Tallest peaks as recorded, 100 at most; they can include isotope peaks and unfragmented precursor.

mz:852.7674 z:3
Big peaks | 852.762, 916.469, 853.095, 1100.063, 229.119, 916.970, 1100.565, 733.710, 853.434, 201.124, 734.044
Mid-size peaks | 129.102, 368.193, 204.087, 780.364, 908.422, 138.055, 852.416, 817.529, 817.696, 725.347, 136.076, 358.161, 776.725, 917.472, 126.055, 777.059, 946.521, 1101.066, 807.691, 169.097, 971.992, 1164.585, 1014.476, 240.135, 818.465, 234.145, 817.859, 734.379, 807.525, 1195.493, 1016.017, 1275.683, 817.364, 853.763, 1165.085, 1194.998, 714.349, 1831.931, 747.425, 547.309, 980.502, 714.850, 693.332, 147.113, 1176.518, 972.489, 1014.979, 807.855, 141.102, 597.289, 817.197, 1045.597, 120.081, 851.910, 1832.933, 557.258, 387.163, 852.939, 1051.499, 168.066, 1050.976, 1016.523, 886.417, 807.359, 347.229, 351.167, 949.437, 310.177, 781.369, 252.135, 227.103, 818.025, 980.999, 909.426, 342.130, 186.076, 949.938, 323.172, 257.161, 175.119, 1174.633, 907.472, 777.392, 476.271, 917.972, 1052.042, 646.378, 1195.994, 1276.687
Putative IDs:
* VEEPAAQPEDSKTEVQATVAEISK: 0.99
Monoisotopic mass: 2555.2603 Da; Matched intensity: 69%; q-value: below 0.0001; Protein match: Uncharacterized protein (778506, A0A8R2GCP9); Location: 139-162; Protein's organism: Bombyx mori; Measured neutral mass: 2555.280 Da
Fragment ions:
- 147.113: y1
- 234.145: y2
- 347.229: y3
- 476.271: y4
- 547.309: y5
- 646.378: y6
- 747.425: y7
- 818.465: y8
- 946.521: y9
- 1045.597: y10
- 1174.633: y11
- 1275.683: y12
- 1831.931: y17
- 916.469: y17(2+)
- 980.502: y18(2+)
- 1016.017: y19(2+)
- 1100.063: y21(2+)
- 733.710: y21(3+)
- 1164.585: y22(2+)
- 776.725: y22(3+)
- 229.119: b2
- 358.161: b3
- 597.289: b6
- 725.347: b7
- 129.102: y1-H2O
- 907.472: y17-H2O(2+)
- 971.992: y18-NH3(2+)
- 201.124: a2
- 852.762: prec(3+)
- 141.102: int(PA-CO)
- 169.097: int(PA)
- 227.103: int(EP)
- 240.135: int(PAA)
- 342.130: int(PED)
- 368.193: int(PAAQ)
- 557.258: int(PEDSK)
- 734.044: y21(3+) M+1
- 734.379: y21(3+) M+2
- 777.059: y22(3+) M+1
- 777.392: y22(3+) M+2
- 853.095: prec(3+) M+1
- 853.434: prec(3+) M+2
- 853.763: prec(3+) M+3
- 916.970: y17(2+) M+1
- 917.472: y17(2+) M+2
- 917.972: y17(2+) M+3
- 972.489: y18-NH3(2+) M+1
- 980.999: y18(2+) M+1
- 1016.523: y19(2+) M+1
- 1100.565: y21(2+) M+1
- 1101.066: y21(2+) M+2
- 1165.085: y22(2+) M+1
- 1276.687: y12 M+1
- 1832.933: y17 M+1

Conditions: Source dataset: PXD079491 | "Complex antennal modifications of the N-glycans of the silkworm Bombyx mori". Sample organism: Bombyx mori. Sample details: extract: HILIC glycopeptide enrichment, trypsin in-solution digest. The digestion used trypsin. Tandem mass spectra were obtained on Q Exactive HF by means of HCD fragmentation.